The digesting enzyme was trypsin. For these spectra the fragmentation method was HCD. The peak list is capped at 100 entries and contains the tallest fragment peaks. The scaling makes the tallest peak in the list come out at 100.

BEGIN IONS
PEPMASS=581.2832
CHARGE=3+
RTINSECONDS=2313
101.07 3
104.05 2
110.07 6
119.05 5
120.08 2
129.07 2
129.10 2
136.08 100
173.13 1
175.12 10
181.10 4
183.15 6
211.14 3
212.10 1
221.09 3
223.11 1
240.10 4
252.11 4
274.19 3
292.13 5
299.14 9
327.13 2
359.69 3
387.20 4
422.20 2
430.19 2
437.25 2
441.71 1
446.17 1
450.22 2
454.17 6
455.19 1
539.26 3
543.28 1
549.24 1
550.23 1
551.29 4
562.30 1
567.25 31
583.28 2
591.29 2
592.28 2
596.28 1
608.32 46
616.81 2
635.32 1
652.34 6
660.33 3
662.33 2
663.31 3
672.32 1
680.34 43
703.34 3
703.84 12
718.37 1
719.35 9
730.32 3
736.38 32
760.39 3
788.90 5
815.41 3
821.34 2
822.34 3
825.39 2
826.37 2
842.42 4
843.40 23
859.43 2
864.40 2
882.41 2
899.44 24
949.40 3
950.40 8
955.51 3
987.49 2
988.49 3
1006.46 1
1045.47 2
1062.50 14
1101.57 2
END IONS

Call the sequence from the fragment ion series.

The neutral mass calculated from the precursor m/z 581.2832 and charge 3+ is 1740.828 Da.

The y-ion series, read from the C-terminus, with a start of 19.018 (water plus a proton):
y1 175.12: +156.10 = R
y2 274.19: +99.07 = V
y3 437.25: +163.06 = Y
y4 551.29: +114.04 = N
y5 608.32: +57.03 = G
y6 736.38: +128.06 = Q
y7 899.44: +163.06 = Y
y8 1062.50: +163.06 = Y
How far from the last y ion to MH+? 679.34 = unidentified residues

From the N-terminus, the b series, with one proton (1.007) as its origin:
b2 252.11: +251.10 = a mass that would fit H + N
b4 454.17: +202.06 = a mass that would fit A + M, or D + S
b5 567.25: +113.08 = L/I
b6 680.34: +113.09 = L/I
b7 843.40: +163.06 = Y
b8 1006.46: +163.06 = Y

Combined: {251.10}{202.06}LLYYQGNYVR. These steps give only the mass of each gap. L stands for leucine or isoleucine, which have the same mass.

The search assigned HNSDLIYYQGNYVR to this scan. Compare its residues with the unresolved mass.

251.10 Da is HN, whose residues add up to 251.102.
202.06 Da is SD, whose residues add up to 202.059.
Its calculated mass is 1740.822 Da, and the precursor gives 1740.828.

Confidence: 0.99
Annotation: Q immonium at 101.07; H immonium at 110.07; Y immonium at 136.08; y1 at 175.12; b2 at 252.11; y2 at 274.19; internal YQ at 292.13; internal YY-CO at 299.14; internal YY at 327.13; b7^2 at 422.20; internal NSDL at 430.19; y3 at 437.25; y7-NH3^2 at 441.71; y7^2 at 450.22; b4 at 454.17; internal YYQ at 455.19; a5 at 539.26; b5-H2O at 549.24; b5-NH3 at 550.23; y4 at 551.29; b5 at 567.25; y5-NH3 at 591.29; b10^2 at 596.28; y5 at 608.32; a6 at 652.34; b6-H2O at 662.33; b6-NH3 at 663.31; b6 at 680.34; y6-NH3 at 719.35; y6 at 736.38; a7 at 815.41; b7-H2O at 825.39; b7-NH3 at 826.37; b7 at 843.40; y7-NH3 at 882.41; y7 at 899.44; b8 at 1006.46; y8-NH3 at 1045.47; y8 at 1062.50